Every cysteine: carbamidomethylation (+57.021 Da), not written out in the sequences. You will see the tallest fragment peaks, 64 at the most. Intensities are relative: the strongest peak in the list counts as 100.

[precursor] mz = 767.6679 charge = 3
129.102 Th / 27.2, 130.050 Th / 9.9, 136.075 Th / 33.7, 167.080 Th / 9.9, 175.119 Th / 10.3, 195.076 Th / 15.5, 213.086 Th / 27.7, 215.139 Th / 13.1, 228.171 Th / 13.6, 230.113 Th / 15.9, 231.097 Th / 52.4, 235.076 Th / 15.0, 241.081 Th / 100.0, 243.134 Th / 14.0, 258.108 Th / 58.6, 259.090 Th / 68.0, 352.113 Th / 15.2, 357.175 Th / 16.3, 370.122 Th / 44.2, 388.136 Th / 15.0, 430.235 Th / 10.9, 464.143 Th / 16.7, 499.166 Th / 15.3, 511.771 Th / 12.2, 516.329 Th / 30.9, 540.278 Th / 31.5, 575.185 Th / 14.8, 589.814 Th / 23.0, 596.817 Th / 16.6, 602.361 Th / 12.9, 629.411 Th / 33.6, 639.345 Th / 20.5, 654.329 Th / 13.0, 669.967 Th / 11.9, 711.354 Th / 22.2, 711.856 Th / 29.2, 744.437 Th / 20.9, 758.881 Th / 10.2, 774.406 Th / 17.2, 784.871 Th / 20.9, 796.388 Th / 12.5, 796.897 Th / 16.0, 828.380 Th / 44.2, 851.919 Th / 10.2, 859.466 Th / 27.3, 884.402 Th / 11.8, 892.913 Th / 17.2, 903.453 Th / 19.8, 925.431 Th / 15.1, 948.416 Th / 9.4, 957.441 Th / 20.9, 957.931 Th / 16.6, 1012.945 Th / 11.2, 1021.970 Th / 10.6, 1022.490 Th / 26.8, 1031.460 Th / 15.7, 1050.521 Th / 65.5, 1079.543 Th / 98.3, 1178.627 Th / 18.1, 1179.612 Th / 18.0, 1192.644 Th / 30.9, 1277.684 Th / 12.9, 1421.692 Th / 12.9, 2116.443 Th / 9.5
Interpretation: EEEEESM[+15.9949]NDIGYDDLGGVRK (99%)
Modified residues: oxidation on M7
Share of listed intensity explained: 63%
Taxon: Caenorhabditis elegans
Measured neutral mass: 2299.982 Da
Residues whose order the peaks leave open: G16-K20
Annotated peaks:
129.10 y1-H2O
136.08 imm. Y
231.10 a2
235.08 SM[+15.9949] internal
241.08 b2-H2O
259.09 b2
370.12 b3-H2O
388.14 b3
430.24 y8++
464.14 SM[+15.9949]ND internal
499.17 b4-H2O
511.77 y9++
516.33 y5
540.28 y10++
596.82 y11++
629.41 y6
654.33 y12++
711.35 y13++
711.86 y13++ isotope
744.44 y7
784.87 y14++
796.39 y15-CH4SO++
828.38 y15++
859.47 y8
884.40 y16-NH3++
892.91 y16++
925.43 y17-CH4SO++
948.42 y17-H2O++
957.44 y17++
1012.95 y18-H2O++
1021.97 y18++
1079.54 y10
1192.64 y11
1421.69 y13

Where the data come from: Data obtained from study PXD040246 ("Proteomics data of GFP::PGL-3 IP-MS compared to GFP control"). The sample originates from Caenorhabditis elegans. Recorded for this sample: material: embryos; treatment: heat stress (26 °C); extract: GFP-Trap immunoprecipitation. Enzymatic digestion was performed using trypsin. How were the spectra acquired? On Orbitrap Exploris 480, using HCD.